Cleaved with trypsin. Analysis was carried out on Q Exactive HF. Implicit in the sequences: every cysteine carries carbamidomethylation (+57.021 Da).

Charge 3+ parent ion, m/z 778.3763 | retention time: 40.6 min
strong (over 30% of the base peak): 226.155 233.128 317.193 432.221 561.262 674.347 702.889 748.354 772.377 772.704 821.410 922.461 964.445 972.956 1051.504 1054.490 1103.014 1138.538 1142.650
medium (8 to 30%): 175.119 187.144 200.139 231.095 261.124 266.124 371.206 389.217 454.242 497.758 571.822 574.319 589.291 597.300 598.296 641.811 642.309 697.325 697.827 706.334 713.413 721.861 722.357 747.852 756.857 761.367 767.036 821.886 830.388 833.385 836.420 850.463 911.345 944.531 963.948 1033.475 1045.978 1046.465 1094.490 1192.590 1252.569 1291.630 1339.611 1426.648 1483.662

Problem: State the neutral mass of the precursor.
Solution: 2332.107 Da. Working: subtract the proton mass 1.00728 from the m/z, then multiply by 3.

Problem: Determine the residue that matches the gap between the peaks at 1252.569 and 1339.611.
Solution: Measured gap 87.042 versus residue mass 87.032: a match to serine (S).

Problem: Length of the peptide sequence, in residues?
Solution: Residue count: 21.

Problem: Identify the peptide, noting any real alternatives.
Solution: KPYPINHGSSNSETFLEDAAR
Assignment confidence: very high, 99%
Not ruled out: none

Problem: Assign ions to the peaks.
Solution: 175.119 = y1, 226.155 = b2, 231.095 = internal ET, 233.128 = internal PY-CO, 261.124 = internal PY, 317.193 = y3, 371.206 = b3-H2O, 389.217 = b3, 432.221 = y4, 454.242 = b8^2, 497.758 = b9^2, 561.262 = y5, 589.291 = b11-H2O^2, 598.296 = b11^2, 641.811 = b12^2, 642.309 = b12^2 13C, 674.347 = y6, 697.325 = b13-H2O^2, 697.827 = b13-H2O^2 13C, 706.334 = b13^2, 722.357 = internal PYPINH, 747.852 = b14-H2O^2, 748.354 = b14-H2O^2 13C, 756.857 = b14^2, 772.377 = precursor-H2O^3, 772.704 = precursor-NH3^3, 821.410 = y7, 830.388 = b15^2, 850.463 = b7, 922.461 = y8, 963.948 = y18-H2O^2, 964.445 = y18-NH3^2, 972.956 = y18^2, 1045.978 = y19-NH3^2, 1051.504 = y9, 1054.490 = y19^2, 1094.490 = y20-NH3^2, 1103.014 = y20^2, 1138.538 = y10, 1252.569 = y11, 1339.611 = y12, 1426.648 = y13, 1483.662 = y14

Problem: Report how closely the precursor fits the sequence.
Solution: The computed m/z is 778.3767; the error is therefore -0.6 ppm.